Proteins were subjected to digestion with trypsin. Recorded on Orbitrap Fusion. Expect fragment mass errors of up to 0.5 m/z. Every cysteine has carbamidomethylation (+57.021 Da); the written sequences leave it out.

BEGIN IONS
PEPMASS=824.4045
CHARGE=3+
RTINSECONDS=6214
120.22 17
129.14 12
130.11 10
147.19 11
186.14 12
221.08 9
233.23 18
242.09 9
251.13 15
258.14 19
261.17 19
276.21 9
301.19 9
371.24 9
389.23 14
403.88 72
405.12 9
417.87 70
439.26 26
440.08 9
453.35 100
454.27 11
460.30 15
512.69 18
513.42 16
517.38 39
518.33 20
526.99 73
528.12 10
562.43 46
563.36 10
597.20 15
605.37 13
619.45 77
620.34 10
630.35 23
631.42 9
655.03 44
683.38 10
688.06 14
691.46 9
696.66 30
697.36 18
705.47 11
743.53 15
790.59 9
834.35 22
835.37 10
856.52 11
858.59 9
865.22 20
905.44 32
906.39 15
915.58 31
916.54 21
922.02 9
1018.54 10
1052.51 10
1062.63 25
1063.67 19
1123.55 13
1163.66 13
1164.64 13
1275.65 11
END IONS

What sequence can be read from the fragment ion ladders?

For precursor m/z 824.4045 and charge 3+: neutral mass 2470.192 Da.

y ladder as read from the C-terminus, with water plus a proton (19.018) as the base:
y1 147.19: +128.17 = K/Q
y2 276.21: +129.02 = E
y3 389.23: +113.02 = L/I
y4 460.30: +71.07 = A
y5 517.38: +57.08 = G
y6 630.35: +112.97 = L/I
y7 743.53: +113.18 = L/I
y8 858.59: +115.06 = D
y9 915.58: +56.99 = G
y10 1062.63: +147.05 = F
y11 1163.66: +101.03 = T
Gap from the last y ion to MH+: 1307.54 = a gap that this step does not resolve

b series, N-terminal residue first, counted from a proton (1.007):
b? 697.36: +696.35 = a gap that this step does not resolve
b? 834.35: +136.99 = H
b? 905.44: +71.09 = A
b? 1052.51: +147.07 = F
b? 1123.55: +71.04 = A

Given the precursor mass, the b ion at 1123.55 and the y ion at 1163.66 break bonds that are 185.00 apart: possibly A + N, or G + K/Q

Partial sequence: {696.35}HAFA{185.00}TFGDLLGALE(K/Q). Each L may be isoleucine.

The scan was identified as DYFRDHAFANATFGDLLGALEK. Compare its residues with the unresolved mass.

- DYFRD: calculated 696.287, observed 696.35
- NA: calculated 185.080, observed 185.00
Calculated mass 2470.192 Da; observed 2470.192 Da.

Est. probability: 99%
What each peak is: y1 = 147.19; y2 = 276.21; y3 = 389.23; y4 = 460.30; y5 = 517.38; y6 = 630.35; y7 = 743.53; y8 = 858.59; y9 = 915.58; y10 = 1062.63; y11 = 1163.66; b5 = 697.36; b6 = 834.35; b6²⁺ = 417.87; b7 = 905.44; b7²⁺ = 453.35; b8 = 1052.51; b8²⁺ = 526.99; b9 = 1123.55; b9²⁺ = 562.43; b10²⁺ = 619.45; b11²⁺ = 655.03; b12²⁺ = 705.47; b15²⁺ = 865.22; y1-H2O = 129.14; y3-H2O = 371.24; b2-H2O = 261.17; a2 = 251.13; immonium F = 120.22; y6 isotope = 631.42; b6 isotope = 835.37; b7 isotope = 906.39; y9 isotope = 916.54; y10 isotope = 1063.67